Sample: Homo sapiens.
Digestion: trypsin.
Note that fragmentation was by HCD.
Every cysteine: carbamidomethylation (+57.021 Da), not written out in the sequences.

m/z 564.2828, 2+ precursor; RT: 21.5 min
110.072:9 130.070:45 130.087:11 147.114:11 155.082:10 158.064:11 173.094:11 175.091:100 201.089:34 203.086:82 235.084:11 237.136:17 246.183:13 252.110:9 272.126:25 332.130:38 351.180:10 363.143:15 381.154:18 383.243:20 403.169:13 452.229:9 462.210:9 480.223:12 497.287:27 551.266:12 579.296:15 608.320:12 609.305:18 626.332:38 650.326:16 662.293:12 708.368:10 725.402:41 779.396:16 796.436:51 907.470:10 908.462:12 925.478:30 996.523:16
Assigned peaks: y1 at 147.114; y2 at 246.183; y3 at 383.243; y4 at 497.287; y5 at 626.332; y6 at 725.402; y7 at 796.436; y8 at 925.478; y9 at 996.523; b2 at 203.086; b3 at 332.130; b4 at 403.169; y1-NH3 at 130.087; y5-NH3 at 609.305; y6-NH3 at 708.368; y8-H2O at 907.470; y8-NH3 at 908.462; a2 at 175.091; internal AE-CO at 173.094; internal AE at 201.089; internal HV at 237.136; internal NH at 252.110; internal AEA at 272.126; internal NHV at 351.180; internal Q[Deamidated]NH at 381.154; internal VQ[Deamidated]NH at 480.223; immonium H at 110.072
Best hit: MAEAVQ[Deamidated]NHVK (favoured) / MAEAVQN[Deamidated]HVK (outside chance)
Too few site-determining ions to place the modification firmly.
Species: Homo sapiens